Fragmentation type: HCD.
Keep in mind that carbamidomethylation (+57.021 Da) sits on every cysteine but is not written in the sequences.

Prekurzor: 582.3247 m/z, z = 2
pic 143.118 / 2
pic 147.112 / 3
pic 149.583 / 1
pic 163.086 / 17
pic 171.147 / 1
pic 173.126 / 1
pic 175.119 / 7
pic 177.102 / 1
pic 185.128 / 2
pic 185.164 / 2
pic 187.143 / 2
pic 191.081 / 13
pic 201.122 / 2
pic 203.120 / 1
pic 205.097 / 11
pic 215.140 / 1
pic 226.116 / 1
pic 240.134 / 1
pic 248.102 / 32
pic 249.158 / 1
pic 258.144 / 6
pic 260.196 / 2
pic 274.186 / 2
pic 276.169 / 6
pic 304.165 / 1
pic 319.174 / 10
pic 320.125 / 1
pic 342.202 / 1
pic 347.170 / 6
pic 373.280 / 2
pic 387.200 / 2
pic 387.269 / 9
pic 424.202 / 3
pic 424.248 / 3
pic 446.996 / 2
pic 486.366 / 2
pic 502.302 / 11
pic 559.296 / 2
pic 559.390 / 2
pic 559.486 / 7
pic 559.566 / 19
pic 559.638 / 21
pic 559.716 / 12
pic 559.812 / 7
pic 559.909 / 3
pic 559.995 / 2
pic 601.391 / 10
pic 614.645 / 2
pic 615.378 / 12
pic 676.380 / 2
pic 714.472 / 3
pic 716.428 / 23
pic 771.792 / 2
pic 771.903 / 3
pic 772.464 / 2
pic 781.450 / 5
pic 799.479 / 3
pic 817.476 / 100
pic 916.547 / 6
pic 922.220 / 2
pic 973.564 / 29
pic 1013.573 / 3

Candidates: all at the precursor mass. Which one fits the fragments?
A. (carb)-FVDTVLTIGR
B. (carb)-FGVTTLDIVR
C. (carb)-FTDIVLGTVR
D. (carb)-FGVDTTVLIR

Select B ((carb)-FGVTTLDIVR).

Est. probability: 0.99
Assignments: 163.086 a1 | 173.126 internal-VT-CO | 175.119 y1 | 187.143 internal-TL-CO | 191.081 b1 | 201.122 internal-VT | 215.140 internal-TL | 240.134 internal-GVT-H2O | 248.102 b2 | 258.144 internal-GVT | 274.186 y2 | 319.174 a3 | 342.202 internal-LDI | 347.170 b3 | 387.269 y3 | 502.302 y4 | 615.378 y5 | 716.428 y6 | 817.476 y7 | 916.547 y8 | 973.564 y9